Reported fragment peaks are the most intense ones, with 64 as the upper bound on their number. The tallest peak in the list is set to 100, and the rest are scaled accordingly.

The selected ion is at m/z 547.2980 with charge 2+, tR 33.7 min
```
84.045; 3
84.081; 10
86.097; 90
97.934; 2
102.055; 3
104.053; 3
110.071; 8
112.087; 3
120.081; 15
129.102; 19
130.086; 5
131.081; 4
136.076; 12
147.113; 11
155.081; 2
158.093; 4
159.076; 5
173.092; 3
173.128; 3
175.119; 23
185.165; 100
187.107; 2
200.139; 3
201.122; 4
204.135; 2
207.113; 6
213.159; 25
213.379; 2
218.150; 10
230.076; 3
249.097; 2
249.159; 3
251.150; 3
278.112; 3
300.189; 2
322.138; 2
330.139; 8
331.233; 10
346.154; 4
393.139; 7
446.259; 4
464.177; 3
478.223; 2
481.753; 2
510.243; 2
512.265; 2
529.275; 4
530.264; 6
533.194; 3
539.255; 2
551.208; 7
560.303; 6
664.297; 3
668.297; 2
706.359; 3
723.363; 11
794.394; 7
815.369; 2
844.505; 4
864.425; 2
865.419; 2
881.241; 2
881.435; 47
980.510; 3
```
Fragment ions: 147.113 y1 +K; 218.150 y2 +A; 331.233 y3 +I; 446.259 y4 +D; 560.303 y5 +N; 723.363 y6 +Y; 794.394 y7 +A; 881.435 y8 +S; 980.510 y9 +V; 213.159 b2 +LV; 300.189 b3 +S; 129.102 y1-18; 130.086 y1-17; 200.139 y2-18; 201.122 y2-17; 481.753 y9-18^2; 185.165 a2; 131.081 int. SA-28; 159.076 int. SA; 187.107 int. VS; 230.076 int. ND; 278.112 int. YN; 322.138 int. SAY; 393.139 int. YND; 464.177 int. AYND; 84.081 imm. K-17; 86.097 imm. L/I; 136.076 imm. Y
Peptide matches:
1. LVSAYNDIAK [0.99]
Cleavages seen: 9 of 9 | Residues whose order the peaks leave open: none

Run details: Sample from Maribacter sp. MAR_2009_72. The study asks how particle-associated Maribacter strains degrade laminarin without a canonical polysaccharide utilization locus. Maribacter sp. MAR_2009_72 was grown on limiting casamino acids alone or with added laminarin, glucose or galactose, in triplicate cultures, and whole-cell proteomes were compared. Experimental condition: strain: MAR_2009_72 (DSM 29384); material: cells; medium: HaHa_100V with 0.3 g/L casamino acids; treatment: galactose; dose: 2 g/L; time: harvest at OD600 0.25. The protease used was trypsin. The instrument was Q Exactive HF, and the fragmentation method was HCD.